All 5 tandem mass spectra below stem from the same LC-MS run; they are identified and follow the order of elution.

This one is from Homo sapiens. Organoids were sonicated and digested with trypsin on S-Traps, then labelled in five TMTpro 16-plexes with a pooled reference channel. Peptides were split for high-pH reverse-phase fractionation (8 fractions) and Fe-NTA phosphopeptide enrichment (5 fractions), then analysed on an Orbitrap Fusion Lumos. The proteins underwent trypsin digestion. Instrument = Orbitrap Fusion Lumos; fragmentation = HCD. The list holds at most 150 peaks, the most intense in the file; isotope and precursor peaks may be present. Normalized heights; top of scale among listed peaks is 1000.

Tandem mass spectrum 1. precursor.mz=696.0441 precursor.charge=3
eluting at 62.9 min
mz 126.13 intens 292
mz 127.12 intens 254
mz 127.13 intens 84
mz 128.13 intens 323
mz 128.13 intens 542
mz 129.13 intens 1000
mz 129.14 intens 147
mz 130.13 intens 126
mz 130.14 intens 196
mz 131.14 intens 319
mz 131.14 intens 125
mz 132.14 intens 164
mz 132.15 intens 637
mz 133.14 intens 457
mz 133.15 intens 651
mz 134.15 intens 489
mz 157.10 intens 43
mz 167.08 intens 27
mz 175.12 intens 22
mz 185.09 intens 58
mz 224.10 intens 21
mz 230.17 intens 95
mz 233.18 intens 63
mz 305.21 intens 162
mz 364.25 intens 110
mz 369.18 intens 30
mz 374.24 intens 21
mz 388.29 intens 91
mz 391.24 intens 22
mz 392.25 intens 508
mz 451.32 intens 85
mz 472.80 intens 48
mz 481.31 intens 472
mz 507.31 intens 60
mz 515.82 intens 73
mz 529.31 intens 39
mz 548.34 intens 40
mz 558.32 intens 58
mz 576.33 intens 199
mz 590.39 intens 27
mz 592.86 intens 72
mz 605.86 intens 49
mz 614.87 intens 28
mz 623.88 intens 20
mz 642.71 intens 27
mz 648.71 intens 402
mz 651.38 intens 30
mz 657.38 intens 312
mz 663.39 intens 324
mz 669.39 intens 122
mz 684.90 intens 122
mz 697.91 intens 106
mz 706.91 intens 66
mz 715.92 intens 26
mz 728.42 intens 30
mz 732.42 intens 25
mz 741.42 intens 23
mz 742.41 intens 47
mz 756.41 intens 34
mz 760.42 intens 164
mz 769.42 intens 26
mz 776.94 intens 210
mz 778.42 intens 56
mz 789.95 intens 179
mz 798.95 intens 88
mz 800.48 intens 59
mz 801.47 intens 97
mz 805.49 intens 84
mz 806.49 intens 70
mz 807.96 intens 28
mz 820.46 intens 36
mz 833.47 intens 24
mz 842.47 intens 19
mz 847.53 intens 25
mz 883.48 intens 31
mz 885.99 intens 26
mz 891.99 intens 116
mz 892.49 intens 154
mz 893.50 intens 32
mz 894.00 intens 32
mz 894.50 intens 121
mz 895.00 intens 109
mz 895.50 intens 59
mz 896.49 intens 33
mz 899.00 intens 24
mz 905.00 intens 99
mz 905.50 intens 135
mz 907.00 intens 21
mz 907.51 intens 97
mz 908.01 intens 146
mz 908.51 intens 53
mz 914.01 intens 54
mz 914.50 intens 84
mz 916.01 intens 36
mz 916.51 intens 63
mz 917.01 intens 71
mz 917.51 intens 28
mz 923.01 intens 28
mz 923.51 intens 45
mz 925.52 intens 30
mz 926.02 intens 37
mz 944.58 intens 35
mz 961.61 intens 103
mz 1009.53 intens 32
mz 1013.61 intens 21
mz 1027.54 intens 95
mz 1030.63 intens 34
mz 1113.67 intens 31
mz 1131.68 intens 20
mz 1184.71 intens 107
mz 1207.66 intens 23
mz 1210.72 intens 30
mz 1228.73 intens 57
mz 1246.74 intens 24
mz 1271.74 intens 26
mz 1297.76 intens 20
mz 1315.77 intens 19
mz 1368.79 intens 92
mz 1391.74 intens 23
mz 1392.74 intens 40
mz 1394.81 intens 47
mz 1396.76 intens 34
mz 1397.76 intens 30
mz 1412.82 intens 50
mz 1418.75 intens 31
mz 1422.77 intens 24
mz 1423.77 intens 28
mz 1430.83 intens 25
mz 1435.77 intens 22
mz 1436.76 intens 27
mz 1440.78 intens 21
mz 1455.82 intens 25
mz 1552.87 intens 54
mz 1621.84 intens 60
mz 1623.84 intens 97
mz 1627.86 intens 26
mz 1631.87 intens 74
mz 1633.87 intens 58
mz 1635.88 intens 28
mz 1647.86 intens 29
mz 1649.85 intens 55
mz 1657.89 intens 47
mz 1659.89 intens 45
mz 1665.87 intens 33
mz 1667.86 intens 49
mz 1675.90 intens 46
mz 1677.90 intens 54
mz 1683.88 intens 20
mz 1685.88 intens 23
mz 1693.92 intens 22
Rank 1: [+304.2071]-SPSPSPTS[+79.9663]PGSLRK[+304.2071], probability 0.90
What each peak is:
- 451.32: y1
- 961.61: y6
- 481.31: y6^2
- 392.25: b1
- 576.33: b3
- 760.42: b5
- 590.39: y2-NH3
- 847.53: y5-NH3
- 944.58: y6-NH3
- 472.80: y6-NH3^2
- 1030.63: y7-H3PO4
- 515.82: y7-H3PO4^2
- 1131.68: y8-H3PO4
- 1228.73: y9-H3PO4
- 614.87: y9-H3PO4^2
- 1315.77: y10-H3PO4
- 1412.82: y11-H3PO4
- 706.91: y11-H3PO4^2
- 798.95: y13-H3PO4^2
- 558.32: b3-H2O
- 742.41: b5-H2O
- 1027.54: b8-H3PO4
- 769.42: b13-H3PO4^2
- 364.25: a1
- 548.34: a3
- 732.42: a5
- 663.39: parent-H3PO4^3
- 369.18: internal-PSPS
- 305.21: intact tag
- 126.13: reporter
- 127.12: reporter
- 127.13: reporter
- 128.13: reporter
- 128.13: reporter
- 129.13: reporter
- 129.14: reporter
- 130.13: reporter
- 130.14: reporter
- 131.14: reporter
- 131.14: reporter
- 132.14: reporter
- 132.15: reporter
- 133.14: reporter
- 133.15: reporter
- 134.15: reporter

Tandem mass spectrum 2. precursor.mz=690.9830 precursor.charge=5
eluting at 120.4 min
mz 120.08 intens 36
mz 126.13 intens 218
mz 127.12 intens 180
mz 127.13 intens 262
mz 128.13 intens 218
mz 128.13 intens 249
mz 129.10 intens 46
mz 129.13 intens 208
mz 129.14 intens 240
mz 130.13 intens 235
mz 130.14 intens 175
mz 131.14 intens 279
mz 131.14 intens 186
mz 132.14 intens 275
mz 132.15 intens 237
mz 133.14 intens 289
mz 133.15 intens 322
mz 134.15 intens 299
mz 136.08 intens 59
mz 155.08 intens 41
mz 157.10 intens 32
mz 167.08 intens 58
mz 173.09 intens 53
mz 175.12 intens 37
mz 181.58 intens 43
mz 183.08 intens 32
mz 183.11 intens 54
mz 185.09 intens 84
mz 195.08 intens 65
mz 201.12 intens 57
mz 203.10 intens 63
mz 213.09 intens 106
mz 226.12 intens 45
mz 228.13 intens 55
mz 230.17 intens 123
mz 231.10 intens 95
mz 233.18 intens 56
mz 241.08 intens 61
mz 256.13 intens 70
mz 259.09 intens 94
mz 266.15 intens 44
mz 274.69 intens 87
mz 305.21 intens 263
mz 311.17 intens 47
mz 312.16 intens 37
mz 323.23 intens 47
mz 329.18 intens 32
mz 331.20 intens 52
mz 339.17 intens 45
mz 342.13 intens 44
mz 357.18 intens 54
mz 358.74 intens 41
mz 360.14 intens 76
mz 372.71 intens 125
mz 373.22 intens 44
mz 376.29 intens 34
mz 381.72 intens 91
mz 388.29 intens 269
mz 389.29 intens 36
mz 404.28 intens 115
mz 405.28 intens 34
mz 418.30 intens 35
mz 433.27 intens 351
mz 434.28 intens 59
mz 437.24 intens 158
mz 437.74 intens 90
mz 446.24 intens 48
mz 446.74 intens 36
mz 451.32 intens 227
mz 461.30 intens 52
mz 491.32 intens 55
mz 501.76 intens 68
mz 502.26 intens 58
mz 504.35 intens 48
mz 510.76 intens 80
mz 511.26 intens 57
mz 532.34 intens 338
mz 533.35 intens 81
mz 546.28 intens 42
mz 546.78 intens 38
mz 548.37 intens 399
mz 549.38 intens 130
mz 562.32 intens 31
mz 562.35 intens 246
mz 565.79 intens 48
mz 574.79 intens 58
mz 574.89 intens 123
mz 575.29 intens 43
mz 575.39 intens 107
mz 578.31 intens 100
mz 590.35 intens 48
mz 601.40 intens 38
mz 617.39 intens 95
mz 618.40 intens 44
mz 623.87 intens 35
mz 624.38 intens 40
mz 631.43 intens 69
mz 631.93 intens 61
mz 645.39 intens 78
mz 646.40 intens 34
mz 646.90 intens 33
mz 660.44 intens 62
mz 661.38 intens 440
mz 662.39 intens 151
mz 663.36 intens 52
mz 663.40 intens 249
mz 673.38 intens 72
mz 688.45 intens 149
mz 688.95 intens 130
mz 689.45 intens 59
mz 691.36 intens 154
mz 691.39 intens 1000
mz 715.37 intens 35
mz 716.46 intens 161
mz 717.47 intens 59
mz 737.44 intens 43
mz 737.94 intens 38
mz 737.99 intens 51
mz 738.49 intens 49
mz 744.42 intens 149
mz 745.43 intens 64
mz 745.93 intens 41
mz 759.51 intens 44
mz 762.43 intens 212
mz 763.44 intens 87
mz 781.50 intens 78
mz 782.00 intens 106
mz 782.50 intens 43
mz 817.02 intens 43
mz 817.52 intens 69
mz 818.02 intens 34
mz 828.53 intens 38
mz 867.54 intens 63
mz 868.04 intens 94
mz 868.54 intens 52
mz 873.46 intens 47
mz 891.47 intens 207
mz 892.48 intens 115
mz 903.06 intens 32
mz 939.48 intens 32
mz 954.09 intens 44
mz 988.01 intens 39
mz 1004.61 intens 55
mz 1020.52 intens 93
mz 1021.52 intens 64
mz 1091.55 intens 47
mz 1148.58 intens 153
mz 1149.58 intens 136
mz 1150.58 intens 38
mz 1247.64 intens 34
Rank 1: [+304.2071]-QVETEEAGVVTTATASVNLK[+304.2071]VS[+79.9663]PK[+304.2071], probability 0.99
What each peak is:
- 451.32: y1
- 548.37: y2
- 274.69: y2^2
- 715.37: y3
- 623.87: y5^2
- 737.44: y7^2
- 433.27: b1
- 532.34: b2
- 661.38: b3
- 762.43: b4
- 891.47: b5
- 1020.52: b6
- 1091.55: b7
- 1148.58: b8
- 1247.64: b9
- 617.39: y3-H3PO4
- 716.46: y4-H3PO4
- 358.74: y4-H3PO4^2
- 574.89: y5-H3PO4^2
- 631.43: y6-H3PO4^2
- 688.45: y7-H3PO4^2
- 737.99: y8-H3PO4^2
- 781.50: y9-H3PO4^2
- 817.02: y10-H3PO4^2
- 867.54: y11-H3PO4^2
- 903.06: y12-H3PO4^2
- 744.42: b4-H2O
- 873.46: b5-H2O
- 405.28: a1
- 504.35: a2
- 129.10: internal-GV-CO
- 155.08: internal-TA-H2O
- 157.10: internal-GV
- 173.09: internal-TA
- 183.11: internal-VT-H2O
- 185.09: internal-TT-H2O
- 201.12: internal-VT
- 203.10: internal-TT
- 213.09: internal-ET-H2O
- 228.13: internal-NL
- 231.10: internal-ET
- 241.08: internal-EE-H2O
- 259.09: internal-EE
- 342.13: internal-ETE-H2O
- 357.18: internal-EAGV
- 360.14: internal-ETE
- 660.44: internal-NLK[+304.2071]
- 759.51: internal-VNLK[+304.2071]
- 305.21: intact tag
- 126.13: reporter
- 127.12: reporter
- 127.13: reporter
- 128.13: reporter
- 128.13: reporter
- 129.13: reporter
- 129.14: reporter
- 130.13: reporter
- 130.14: reporter
- 131.14: reporter
- 131.14: reporter
- 132.14: reporter
- 132.15: reporter
- 133.14: reporter
- 133.15: reporter
- 134.15: reporter
- 434.28: b1 13C
- 533.35: b2 13C
- 549.38: y2 13C
- 575.39: y5-H3PO4^2 13C
- 618.40: y3-H3PO4 13C
- 624.38: y5^2 13C
- 631.93: y6-H3PO4^2 13C
- 662.39: b3 13C
- 688.95: y7-H3PO4^2 13C
- 689.45: y7-H3PO4^2 13C2
- 717.47: y4-H3PO4 13C
- 737.94: y7^2 13C
- 738.49: y8-H3PO4^2 13C
- 745.43: b4-H2O 13C
- 763.44: b4 13C
- 782.00: y9-H3PO4^2 13C
- 782.50: y9-H3PO4^2 13C2
- 817.52: y10-H3PO4^2 13C
- 818.02: y10-H3PO4^2 13C2
- 868.04: y11-H3PO4^2 13C
- 868.54: y11-H3PO4^2 13C2
- 892.48: b5 13C
- 1021.52: b6 13C
- 1149.58: b8 13C
- 1150.58: b8 13C2

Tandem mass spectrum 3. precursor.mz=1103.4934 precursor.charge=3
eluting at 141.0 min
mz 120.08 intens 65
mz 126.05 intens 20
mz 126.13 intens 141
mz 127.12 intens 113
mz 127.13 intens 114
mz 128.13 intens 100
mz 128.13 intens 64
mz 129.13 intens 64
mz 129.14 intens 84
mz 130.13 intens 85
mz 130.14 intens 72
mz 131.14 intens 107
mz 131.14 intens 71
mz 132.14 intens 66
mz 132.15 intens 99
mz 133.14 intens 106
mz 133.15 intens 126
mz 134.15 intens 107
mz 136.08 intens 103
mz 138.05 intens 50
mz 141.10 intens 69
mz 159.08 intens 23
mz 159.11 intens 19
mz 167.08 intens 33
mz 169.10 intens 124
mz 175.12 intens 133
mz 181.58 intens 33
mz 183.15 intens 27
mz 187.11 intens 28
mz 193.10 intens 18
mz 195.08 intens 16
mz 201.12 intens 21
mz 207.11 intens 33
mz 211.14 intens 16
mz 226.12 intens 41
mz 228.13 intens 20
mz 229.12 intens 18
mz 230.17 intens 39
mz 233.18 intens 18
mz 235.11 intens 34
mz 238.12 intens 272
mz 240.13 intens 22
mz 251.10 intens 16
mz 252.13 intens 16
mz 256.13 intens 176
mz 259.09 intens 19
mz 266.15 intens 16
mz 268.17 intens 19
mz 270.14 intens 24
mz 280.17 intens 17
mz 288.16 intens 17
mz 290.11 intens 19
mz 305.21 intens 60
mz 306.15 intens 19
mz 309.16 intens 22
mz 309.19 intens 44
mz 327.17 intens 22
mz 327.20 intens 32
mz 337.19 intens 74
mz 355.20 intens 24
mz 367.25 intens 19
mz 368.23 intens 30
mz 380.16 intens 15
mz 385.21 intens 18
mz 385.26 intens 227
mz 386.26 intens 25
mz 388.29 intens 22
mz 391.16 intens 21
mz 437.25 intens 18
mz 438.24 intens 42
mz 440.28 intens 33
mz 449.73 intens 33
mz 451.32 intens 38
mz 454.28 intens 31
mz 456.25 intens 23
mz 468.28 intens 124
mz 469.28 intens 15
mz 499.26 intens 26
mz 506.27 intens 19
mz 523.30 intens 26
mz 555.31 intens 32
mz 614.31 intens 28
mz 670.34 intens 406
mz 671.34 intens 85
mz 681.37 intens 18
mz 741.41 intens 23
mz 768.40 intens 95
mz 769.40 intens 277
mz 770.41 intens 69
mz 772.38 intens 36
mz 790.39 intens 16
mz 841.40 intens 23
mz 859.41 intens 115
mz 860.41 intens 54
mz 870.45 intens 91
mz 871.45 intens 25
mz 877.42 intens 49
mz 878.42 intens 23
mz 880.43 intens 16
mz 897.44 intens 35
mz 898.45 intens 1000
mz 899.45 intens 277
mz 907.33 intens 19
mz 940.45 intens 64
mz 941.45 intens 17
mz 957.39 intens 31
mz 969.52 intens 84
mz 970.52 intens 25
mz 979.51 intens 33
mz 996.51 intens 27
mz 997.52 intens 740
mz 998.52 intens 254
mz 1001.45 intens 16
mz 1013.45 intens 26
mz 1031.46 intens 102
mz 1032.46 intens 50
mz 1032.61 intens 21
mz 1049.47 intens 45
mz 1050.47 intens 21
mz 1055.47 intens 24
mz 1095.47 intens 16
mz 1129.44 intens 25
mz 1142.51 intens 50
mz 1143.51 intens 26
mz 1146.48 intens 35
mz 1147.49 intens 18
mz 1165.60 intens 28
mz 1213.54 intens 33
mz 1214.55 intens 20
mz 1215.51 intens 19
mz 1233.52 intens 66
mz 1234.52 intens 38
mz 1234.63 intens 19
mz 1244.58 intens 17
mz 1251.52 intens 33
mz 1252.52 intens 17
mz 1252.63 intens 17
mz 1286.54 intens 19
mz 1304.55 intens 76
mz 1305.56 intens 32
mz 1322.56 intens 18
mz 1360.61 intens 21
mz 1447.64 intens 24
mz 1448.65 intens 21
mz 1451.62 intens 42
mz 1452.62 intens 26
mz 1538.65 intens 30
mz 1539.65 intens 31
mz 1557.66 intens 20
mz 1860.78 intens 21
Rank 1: [+304.2071]-YSDVEVPASVTGYSFASDGDSGTC[+57.0215]S[+79.9663]PLR, probability 0.98
What each peak is:
- 175.12: y1
- 385.26: y3
- 957.39: y8
- 1129.44: y10
- 468.28: b1
- 555.31: b2
- 670.34: b3
- 769.40: b4
- 898.45: b5
- 997.52: b6
- 1165.60: b8
- 1252.63: b9
- 367.25: y3-H2O
- 368.23: y3-NH3
- 454.28: y4-H3PO4
- 614.31: y5-H3PO4
- 772.38: y7-H3PO4
- 859.41: y8-H3PO4
- 1031.46: y10-H3PO4
- 1146.48: y11-H3PO4
- 1233.52: y12-H3PO4
- 1304.55: y13-H3PO4
- 1451.62: y14-H3PO4
- 1538.65: y15-H3PO4
- 880.43: b5-H2O
- 979.51: b6-H2O
- 1234.63: b9-H2O
- 440.28: a1
- 741.41: a4
- 870.45: a5
- 969.52: a6
- 141.10: internal-PA-CO
- 159.08: internal-AS
- 159.11: internal-SV-CO
- 169.10: internal-PA
- 183.15: internal-PL-CO
- 187.11: internal-SV
- 201.12: internal-VT
- 207.11: internal-SF-CO
- 211.14: internal-PL
- 229.12: internal-VE
- 235.11: internal-SF
- 238.12: internal-PAS-H2O
- 251.10: internal-YS
- 256.13: internal-PAS
- 268.17: internal-VPA
- 270.14: internal-SVT-H2O
- 288.16: internal-SVT
- 306.15: internal-SFA
- 355.20: internal-VPAS
- 456.25: internal-PASVT
- 120.08: imm F
- 136.08: imm Y
- 305.21: intact tag
- 126.13: reporter
- 127.12: reporter
- 127.13: reporter
- 128.13: reporter
- 128.13: reporter
- 129.13: reporter
- 129.14: reporter
- 130.13: reporter
- 130.14: reporter
- 131.14: reporter
- 131.14: reporter
- 132.14: reporter
- 132.15: reporter
- 133.14: reporter
- 133.15: reporter
- 134.15: reporter
- 386.26: y3 13C
- 469.28: b1 13C
- 671.34: b3 13C
- 770.41: b4 13C
- 860.41: y8-H3PO4 13C
- 871.45: a5 13C
- 899.45: b5 13C
- 970.52: a6 13C
- 998.52: b6 13C
- 1032.46: y10-H3PO4 13C
- 1147.49: y11-H3PO4 13C
- 1234.52: y12-H3PO4 13C
- 1305.56: y13-H3PO4 13C
- 1452.62: y14-H3PO4 13C
- 1539.65: y15-H3PO4 13C

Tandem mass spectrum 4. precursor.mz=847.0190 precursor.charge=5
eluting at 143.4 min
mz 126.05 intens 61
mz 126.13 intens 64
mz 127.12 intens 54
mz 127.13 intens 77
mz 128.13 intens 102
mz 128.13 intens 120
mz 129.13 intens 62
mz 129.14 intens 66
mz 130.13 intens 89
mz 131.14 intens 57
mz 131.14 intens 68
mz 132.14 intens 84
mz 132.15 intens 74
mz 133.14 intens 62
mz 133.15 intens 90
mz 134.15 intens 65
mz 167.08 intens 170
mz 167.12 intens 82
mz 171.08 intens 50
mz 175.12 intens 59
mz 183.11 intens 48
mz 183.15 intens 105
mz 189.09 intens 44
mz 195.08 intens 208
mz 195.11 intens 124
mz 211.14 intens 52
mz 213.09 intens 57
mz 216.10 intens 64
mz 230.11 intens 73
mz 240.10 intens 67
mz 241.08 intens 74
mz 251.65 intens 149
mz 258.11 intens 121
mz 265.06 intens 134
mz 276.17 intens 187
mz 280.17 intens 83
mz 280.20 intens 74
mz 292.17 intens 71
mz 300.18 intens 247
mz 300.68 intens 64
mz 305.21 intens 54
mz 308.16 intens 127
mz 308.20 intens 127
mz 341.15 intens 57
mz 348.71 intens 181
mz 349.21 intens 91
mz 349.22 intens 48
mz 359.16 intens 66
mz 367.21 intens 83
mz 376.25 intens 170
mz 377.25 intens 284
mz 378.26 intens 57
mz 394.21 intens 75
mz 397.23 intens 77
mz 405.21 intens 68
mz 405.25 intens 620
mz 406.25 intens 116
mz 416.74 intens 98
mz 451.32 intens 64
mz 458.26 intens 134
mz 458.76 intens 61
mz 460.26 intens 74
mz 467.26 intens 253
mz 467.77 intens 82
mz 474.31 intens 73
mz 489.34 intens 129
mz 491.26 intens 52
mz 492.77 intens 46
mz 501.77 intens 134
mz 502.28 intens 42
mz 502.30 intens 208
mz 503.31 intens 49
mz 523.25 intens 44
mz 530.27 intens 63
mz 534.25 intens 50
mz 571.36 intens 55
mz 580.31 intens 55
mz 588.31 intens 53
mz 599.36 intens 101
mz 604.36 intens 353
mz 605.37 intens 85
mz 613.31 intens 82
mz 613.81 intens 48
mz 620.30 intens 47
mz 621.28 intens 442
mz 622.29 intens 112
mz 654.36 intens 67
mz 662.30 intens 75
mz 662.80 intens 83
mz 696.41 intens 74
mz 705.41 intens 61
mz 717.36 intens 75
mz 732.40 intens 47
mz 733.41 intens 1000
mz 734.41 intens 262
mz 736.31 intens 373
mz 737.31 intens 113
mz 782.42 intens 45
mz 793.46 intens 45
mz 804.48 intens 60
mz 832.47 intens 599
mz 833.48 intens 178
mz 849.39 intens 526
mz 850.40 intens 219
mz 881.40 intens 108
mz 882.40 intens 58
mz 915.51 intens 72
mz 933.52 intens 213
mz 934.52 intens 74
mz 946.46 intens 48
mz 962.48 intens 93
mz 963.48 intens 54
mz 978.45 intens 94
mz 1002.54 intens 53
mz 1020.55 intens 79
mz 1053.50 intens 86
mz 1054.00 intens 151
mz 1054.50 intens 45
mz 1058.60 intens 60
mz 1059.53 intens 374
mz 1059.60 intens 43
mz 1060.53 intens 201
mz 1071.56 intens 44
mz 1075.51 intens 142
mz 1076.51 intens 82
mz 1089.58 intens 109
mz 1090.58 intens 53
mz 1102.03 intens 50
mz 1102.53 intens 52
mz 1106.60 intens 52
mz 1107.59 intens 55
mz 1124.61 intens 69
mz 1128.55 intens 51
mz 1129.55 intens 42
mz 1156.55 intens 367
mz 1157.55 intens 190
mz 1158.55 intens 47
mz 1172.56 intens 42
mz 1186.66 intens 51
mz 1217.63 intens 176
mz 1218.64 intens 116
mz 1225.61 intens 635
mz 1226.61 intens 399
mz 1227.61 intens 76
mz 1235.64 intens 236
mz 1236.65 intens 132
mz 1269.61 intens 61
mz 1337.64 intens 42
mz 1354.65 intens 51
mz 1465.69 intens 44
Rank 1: [+304.2071]-ALDEVTSSQPPPLPPPPPPAQETQEPS[+79.9663]PILDSEETR, probability 0.99
What each peak is:
- 175.12: y1
- 276.17: y2
- 405.21: y3
- 534.25: y4
- 621.28: y5
- 736.31: y6
- 849.39: y7
- 962.48: y8
- 1059.53: y9
- 530.27: y9^2
- 662.30: y11^2
- 376.25: b1
- 489.34: b2
- 604.36: b3
- 733.41: b4
- 832.47: b5
- 933.52: b6
- 1020.55: b7
- 1107.59: b8
- 1235.64: b9
- 1128.55: y10-H3PO4
- 1225.61: y11-H3PO4
- 613.31: y11-H3PO4^2
- 1354.65: y12-H3PO4
- 1053.50: y19-H3PO4^2
- 1102.03: y20-H3PO4^2
- 915.51: b6-H2O
- 1002.54: b7-H2O
- 1089.58: b8-H2O
- 1217.63: b9-H2O
- 705.41: a4
- 804.48: a5
- 167.12: internal-PP-CO
- 171.08: internal-TS-H2O
- 183.15: internal-PL-CO
- 189.09: internal-TS
- 195.11: internal-PP
- 211.14: internal-PL
- 216.10: internal-SQ
- 230.11: internal-TQ
- 240.10: internal-QE-H2O
- 258.11: internal-QE
- 265.06: internal-PS[+79.9663]
- 292.17: internal-PPP
- 308.20: internal-PPL
- 341.15: internal-QET-H2O
- 359.16: internal-QET
- 394.21: internal-PPAQ
- 405.25: internal-PPPL
- 460.26: internal-PPPPA
- 491.26: internal-PPPAQ
- 502.30: internal-PPPLP
- 523.25: internal-PPAQE
- 588.31: internal-PPPPAQ
- 599.36: internal-PPPLPP
- 620.30: internal-PPPAQE
- 305.21: intact tag
- 126.13: reporter
- 127.12: reporter
- 127.13: reporter
- 128.13: reporter
- 128.13: reporter
- 129.13: reporter
- 129.14: reporter
- 130.13: reporter
- 131.14: reporter
- 131.14: reporter
- 132.14: reporter
- 132.15: reporter
- 133.14: reporter
- 133.15: reporter
- 134.15: reporter
- 406.25: internal-PPPL 13C
- 503.31: internal-PPPLP 13C
- 605.37: b3 13C
- 613.81: y11-H3PO4^2 13C
- 622.29: y5 13C
- 662.80: y11^2 13C
- 734.41: b4 13C
- 737.31: y6 13C
- 833.48: b5 13C
- 850.40: y7 13C
- 934.52: b6 13C
- 963.48: y8 13C
- 1054.00: y19-H3PO4^2 13C
- 1054.50: y19-H3PO4^2 13C2
- 1060.53: y9 13C
- 1090.58: b8-H2O 13C
- 1102.53: y20-H3PO4^2 13C
- 1129.55: y10-H3PO4 13C
- 1218.64: b9-H2O 13C
- 1226.61: y11-H3PO4 13C
- 1227.61: y11-H3PO4 13C2
- 1236.65: b9 13C

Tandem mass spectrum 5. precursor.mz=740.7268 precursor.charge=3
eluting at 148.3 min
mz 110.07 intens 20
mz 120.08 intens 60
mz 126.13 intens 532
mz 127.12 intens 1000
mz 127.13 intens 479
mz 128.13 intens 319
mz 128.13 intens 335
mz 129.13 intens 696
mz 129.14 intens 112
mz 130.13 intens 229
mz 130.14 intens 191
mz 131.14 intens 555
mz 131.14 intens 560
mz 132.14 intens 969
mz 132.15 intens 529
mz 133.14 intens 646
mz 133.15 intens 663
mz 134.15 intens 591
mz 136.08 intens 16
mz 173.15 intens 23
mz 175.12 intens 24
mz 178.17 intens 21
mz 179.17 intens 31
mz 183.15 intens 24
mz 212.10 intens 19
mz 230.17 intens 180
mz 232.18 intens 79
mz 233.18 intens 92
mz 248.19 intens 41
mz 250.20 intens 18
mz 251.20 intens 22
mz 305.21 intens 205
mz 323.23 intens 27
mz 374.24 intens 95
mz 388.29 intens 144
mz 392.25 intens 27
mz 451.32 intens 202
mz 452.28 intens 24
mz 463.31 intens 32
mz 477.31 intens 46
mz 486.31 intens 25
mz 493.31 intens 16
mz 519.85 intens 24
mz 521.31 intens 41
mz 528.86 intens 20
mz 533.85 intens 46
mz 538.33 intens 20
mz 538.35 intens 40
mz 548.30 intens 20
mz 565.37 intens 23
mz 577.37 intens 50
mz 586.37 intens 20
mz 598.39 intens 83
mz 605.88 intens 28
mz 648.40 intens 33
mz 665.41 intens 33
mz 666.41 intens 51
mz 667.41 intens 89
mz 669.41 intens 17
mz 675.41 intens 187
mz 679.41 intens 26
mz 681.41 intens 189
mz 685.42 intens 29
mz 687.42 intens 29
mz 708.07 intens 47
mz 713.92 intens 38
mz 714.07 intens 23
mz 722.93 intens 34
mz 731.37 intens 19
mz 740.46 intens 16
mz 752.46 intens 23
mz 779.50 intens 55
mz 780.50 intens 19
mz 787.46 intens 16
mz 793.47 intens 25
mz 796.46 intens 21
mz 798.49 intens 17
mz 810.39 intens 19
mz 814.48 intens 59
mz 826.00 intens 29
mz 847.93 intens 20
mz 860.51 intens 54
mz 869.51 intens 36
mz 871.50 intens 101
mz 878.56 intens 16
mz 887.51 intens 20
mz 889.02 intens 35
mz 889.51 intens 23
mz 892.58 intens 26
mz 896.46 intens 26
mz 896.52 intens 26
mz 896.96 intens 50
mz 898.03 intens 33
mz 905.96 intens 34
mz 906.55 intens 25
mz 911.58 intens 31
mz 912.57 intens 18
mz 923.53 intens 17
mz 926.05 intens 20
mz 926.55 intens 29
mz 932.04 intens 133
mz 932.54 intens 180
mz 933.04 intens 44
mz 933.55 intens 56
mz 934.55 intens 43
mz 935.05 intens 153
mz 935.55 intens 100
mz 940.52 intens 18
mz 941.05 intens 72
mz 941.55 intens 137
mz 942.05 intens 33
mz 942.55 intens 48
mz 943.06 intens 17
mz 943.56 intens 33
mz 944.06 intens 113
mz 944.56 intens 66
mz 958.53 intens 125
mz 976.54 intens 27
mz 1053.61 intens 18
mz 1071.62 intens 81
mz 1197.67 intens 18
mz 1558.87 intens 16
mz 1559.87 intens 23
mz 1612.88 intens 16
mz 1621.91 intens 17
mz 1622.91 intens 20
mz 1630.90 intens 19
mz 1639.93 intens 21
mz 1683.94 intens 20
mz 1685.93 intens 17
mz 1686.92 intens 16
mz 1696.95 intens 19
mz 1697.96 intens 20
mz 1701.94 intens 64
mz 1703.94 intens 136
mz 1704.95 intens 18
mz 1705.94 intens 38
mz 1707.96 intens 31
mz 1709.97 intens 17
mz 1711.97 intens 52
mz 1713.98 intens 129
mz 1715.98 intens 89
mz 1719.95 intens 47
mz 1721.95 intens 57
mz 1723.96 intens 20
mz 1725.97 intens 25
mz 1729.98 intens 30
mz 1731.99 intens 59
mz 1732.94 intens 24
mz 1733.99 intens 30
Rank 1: [+304.2071]-S[+79.9663]FK[+304.2071]LSGFS[+79.9663]FK[+304.2071], probability 0.99
What each peak is:
- 451.32: y1
- 598.39: y2
- 667.41: y3-H3PO4
- 814.48: y4-H3PO4
- 871.50: y5-H3PO4
- 958.53: y6-H3PO4
- 1071.62: y7-H3PO4
- 752.46: y8-H3PO4^2
- 826.00: y9-H3PO4^2
- 521.31: b2-H3PO4
- 477.31: b3-H3PO4^2
- 533.85: b4-H3PO4^2
- 577.37: b5-H3PO4^2
- 605.88: b6-H3PO4^2
- 679.41: b7-H3PO4^2
- 708.07: parent-H3PO4^3
- 120.08: imm F
- 305.21: intact tag
- 126.13: reporter
- 127.12: reporter
- 127.13: reporter
- 128.13: reporter
- 128.13: reporter
- 129.13: reporter
- 129.14: reporter
- 130.13: reporter
- 130.14: reporter
- 131.14: reporter
- 131.14: reporter
- 132.14: reporter
- 132.15: reporter
- 133.14: reporter
- 133.15: reporter
- 134.15: reporter